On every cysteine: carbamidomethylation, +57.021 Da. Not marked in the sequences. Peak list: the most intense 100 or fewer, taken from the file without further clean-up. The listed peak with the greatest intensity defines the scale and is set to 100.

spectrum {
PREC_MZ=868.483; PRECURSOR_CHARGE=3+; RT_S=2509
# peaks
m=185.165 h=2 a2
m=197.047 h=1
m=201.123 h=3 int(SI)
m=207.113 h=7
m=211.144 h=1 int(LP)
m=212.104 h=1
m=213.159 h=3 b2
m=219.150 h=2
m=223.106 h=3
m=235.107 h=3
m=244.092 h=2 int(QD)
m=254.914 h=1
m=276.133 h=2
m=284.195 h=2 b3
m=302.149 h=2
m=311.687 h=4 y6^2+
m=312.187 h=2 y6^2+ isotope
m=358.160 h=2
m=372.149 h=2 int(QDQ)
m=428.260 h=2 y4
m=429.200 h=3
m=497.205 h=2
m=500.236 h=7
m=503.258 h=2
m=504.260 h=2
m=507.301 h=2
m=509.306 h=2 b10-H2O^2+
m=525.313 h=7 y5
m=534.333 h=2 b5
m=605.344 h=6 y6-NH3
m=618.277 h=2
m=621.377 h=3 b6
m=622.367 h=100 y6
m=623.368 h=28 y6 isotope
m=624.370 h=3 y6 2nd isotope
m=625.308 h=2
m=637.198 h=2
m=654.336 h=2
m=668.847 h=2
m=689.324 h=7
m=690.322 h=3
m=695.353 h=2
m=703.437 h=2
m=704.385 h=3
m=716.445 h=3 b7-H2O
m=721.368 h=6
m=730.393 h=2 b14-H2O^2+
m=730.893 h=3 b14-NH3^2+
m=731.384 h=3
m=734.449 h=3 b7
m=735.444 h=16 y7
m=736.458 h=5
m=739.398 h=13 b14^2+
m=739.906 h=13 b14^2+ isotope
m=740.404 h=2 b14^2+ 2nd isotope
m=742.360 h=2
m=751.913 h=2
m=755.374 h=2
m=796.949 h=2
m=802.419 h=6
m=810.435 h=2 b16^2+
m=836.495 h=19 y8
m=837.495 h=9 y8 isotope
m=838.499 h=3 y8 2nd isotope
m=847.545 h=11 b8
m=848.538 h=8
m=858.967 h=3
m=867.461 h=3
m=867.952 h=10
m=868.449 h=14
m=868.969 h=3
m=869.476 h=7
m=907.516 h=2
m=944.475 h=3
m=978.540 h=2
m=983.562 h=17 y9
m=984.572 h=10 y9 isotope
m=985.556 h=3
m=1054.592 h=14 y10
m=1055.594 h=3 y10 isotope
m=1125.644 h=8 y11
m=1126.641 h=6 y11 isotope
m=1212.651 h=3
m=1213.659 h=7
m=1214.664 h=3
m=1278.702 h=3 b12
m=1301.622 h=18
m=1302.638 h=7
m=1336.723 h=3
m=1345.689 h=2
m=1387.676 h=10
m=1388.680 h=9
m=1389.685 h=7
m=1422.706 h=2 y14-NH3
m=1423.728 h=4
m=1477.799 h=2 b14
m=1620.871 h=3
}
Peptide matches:
1. VIALHSILSTQDQAAAFTLPPPGVR isolated at M+1 | high
Modifications: none | Calculated monoisotopic mass: 2601.4279 Da | Backbone bonds with an ion: 15 of 24 | Order not fixed by the main ion series: V1-I2, L4-H5, S9-D12, Q13-A14, P22-R25

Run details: This sample is of Homo sapiens origin. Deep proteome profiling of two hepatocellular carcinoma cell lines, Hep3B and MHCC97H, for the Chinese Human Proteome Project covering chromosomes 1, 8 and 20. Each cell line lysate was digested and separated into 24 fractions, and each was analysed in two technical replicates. Sample conditions: run type: fraction series; strain: Hep3B; material: cells; health: hepatocellular carcinoma; method: Q Exactive, data-dependent LC-MS/MS; fraction: fraction 20. Ion dissociation was performed by HCD.